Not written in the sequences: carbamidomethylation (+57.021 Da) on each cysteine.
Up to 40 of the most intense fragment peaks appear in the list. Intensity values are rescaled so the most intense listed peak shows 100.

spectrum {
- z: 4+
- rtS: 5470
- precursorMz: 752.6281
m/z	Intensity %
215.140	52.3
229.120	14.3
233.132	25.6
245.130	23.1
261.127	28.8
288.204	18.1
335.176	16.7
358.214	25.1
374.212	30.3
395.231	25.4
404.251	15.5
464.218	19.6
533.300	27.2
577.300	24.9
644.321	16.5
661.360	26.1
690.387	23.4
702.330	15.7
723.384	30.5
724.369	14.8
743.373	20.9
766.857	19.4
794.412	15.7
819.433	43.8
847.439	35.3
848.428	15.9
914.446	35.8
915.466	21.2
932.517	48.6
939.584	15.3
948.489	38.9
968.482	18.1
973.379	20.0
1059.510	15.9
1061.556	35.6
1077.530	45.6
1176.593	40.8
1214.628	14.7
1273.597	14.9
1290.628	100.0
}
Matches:
1. M[+15.9949]LLADQGQSWKEEVVTVETWQEGSLK [high, 90%]
Mods: oxidation on M1; Elemental formula: C132H207N33O45S; Precursor mass error: +6.3 ppm; Share of listed intensity explained: 38%; Bonds covered: 11 of 25; From protein: Glutathione S-transferase P (GSTP1, P09211); Location: 20-45; Neutral mass: 3006.483 Da; Stretches of unproven order: M1-L2, A4-E12, V14-T16, G23-K26
Peaks accounted for: a2 233.132, b2 261.127, b3 374.212, y4 404.251, y5 533.300, y6-17 644.321, y6 661.360, b12(2+) 702.330, b13(2+) 766.857, y14-17(2+) 794.412, y7 847.439, y8 948.489, y9-18 1059.510, y9 1077.530, y10 1176.593, y22-17(2+) 1273.597

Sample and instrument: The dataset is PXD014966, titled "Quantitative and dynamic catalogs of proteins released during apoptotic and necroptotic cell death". Origin (species): Homo sapiens. Sample details: time: 7 h; method: label-free. Protein cleavage by trypsin. Note that fragmentation was by HCD.